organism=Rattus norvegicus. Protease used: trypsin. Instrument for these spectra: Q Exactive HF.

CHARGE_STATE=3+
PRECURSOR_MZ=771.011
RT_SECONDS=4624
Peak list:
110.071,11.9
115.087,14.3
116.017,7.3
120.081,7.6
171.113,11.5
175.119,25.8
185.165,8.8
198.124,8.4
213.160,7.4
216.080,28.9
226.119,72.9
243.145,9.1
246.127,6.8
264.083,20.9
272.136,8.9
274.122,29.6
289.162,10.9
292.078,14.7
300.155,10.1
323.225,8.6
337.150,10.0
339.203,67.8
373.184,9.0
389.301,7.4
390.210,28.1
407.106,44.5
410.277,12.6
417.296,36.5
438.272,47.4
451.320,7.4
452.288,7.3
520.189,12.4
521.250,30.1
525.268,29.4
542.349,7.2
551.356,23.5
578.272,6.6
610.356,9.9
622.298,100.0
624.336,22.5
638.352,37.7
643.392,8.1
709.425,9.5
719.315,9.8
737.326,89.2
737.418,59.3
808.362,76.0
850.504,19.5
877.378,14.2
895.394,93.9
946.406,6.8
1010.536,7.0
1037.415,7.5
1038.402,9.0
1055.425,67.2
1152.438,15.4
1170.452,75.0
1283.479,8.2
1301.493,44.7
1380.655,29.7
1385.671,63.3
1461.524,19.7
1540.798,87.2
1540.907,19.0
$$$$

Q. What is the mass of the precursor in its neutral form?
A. 2310.011 Da; that is (m/z − 1.00728) times 3.

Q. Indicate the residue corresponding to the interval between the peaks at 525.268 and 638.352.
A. Gap: 113.084 | Match: leucine or isoleucine (L/I) | Residue mass: 113.084

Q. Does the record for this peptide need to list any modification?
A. Yes. To report: carbamidomethylation on C9 and carbamidomethylation on C12.

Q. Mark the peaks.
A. y1 +R 175.119, y2 +N 289.162, y3 +T 390.210, y4 +M 521.250, y5 +T 622.298, y6 +D 737.326, y7 +A 808.362, y8 +S 895.394, y9 +C(+57.02) 1055.425, y10 +D 1170.452, y11 +M 1301.493, y12 +C(+57.02) 1461.524, b2 +IG 171.113, b3 +E 300.155, b5 +PQ 525.268, b6 +L 638.352, b7 +V 737.418, b8 +I 850.504, b9 +C(+57.02) 1010.536, y2-NH3 272.136, y3-NH3 373.184, y6-H2O 719.315, y8-H2O 877.378, y9-H2O 1037.415, y9-NH3 1038.402, y10-H2O 1152.438, y11-H2O 1283.479, a6 610.356, a7 709.425, internal LV-CO 185.165, internal PQ-CO 198.124, internal LV 213.160, internal PQ 226.119, internal IC(+57.02)-CO 246.127, internal C(+57.02)M-CO 264.083, internal IC(+57.02) 274.122, internal C(+57.02)M 292.078, internal PQL 339.203, internal C(+57.02)MD 407.106, internal PQLV 438.272, internal IC(+57.02)MD 520.189, internal PQLVI 551.356

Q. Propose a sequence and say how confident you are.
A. IGEPQLVIC(+57.02)MDC(+57.02)SADTMTNR - 0.99